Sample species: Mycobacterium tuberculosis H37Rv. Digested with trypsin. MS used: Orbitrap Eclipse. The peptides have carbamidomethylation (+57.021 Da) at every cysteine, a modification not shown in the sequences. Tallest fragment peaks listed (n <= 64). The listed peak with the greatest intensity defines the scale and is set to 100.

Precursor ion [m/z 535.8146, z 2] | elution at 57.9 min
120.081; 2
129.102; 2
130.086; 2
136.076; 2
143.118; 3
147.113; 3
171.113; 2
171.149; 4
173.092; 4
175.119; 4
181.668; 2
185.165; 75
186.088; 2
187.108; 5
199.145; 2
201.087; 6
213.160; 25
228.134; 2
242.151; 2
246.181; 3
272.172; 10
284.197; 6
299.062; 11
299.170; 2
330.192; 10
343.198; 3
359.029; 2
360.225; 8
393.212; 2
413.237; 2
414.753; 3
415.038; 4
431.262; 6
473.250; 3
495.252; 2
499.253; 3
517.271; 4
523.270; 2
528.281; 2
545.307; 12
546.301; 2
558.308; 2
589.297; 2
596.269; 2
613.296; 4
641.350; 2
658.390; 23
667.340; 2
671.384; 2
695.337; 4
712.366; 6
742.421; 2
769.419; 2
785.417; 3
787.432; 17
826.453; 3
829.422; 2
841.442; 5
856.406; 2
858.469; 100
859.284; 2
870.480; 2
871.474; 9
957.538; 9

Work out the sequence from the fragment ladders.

Precursor m/z = 535.8146, charge = 2+, neutral mass = 1069.615 Da.

The y-ion series, read from the C-terminus, with a start of 19.018 (water plus a proton):
y1 147.113: +128.095 = K
y2 246.181: +99.068 = V
y3 360.225: +114.044 = N
y4 431.262: +71.037 = A
y5 545.307: +114.045 = N
y6 658.390: +113.083 = L/I
y7 787.432: +129.042 = E
y8 858.469: +71.037 = A
y9 957.538: +99.069 = V
MH+ exceeds the last y ion by 113.08, corresponding to L/I

We read the b series from the N-terminus, starting from a proton (1.007):
b2 213.160: +212.153 = tentatively L/I + V, order unknown
b3 284.197: +71.037 = A
b4 413.237: +129.040 = E

Matched to LVAELNANVK, 1069.613 Da calc. The masses do not tell L from I, so that choice is not read from the ladders.

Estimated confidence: 99%
Peak identities: 129.10 y1-H2O, 130.09 y1-NH3, 143.12 internal VA-CO, 147.11 y1, 171.11 internal VA, 173.09 internal AE-CO, 185.17 a2, 186.09 internal NA, 201.09 internal AE, 213.16 b2, 228.13 internal LN, 246.18 y2, 284.20 b3, 299.17 internal LNA, 343.20 y3-NH3, 360.23 y3, 413.24 b4, 431.26 y4, 528.28 y5-NH3, 545.31 y5, 658.39 y6, 769.42 y7-H2O, 787.43 y7, 841.44 y8-NH3, 858.47 y8, 957.54 y9